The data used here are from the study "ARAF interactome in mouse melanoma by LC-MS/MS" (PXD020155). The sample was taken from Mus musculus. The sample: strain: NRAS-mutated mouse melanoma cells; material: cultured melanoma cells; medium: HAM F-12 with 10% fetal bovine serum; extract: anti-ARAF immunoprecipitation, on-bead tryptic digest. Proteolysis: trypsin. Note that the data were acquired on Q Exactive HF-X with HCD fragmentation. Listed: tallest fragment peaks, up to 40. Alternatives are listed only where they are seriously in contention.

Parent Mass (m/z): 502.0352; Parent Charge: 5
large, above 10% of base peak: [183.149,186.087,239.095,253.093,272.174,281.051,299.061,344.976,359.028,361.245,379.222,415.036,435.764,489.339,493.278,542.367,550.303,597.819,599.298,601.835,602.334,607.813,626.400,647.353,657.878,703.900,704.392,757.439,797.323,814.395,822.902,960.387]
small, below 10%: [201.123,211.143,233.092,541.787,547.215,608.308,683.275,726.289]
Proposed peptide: GQYNFDHPDAFDNDLMHKTLK
ID confidence: 99%
Chemical formula: C111H160N30O35S
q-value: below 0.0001
Protein's organism: Mus musculus
Observed mass: 2505.140 Da
Assigned peaks: b2 186.087, y3 361.245, y6++ 379.222, y7++ 435.764, y4 489.339, y8++ 493.278, y9-NH3++ 541.787, y9++ 550.303, y10-NH3++ 599.298, y10++ 607.813, y5 626.400, y6 757.439, y14-NH3++ 814.395, y14++ 822.902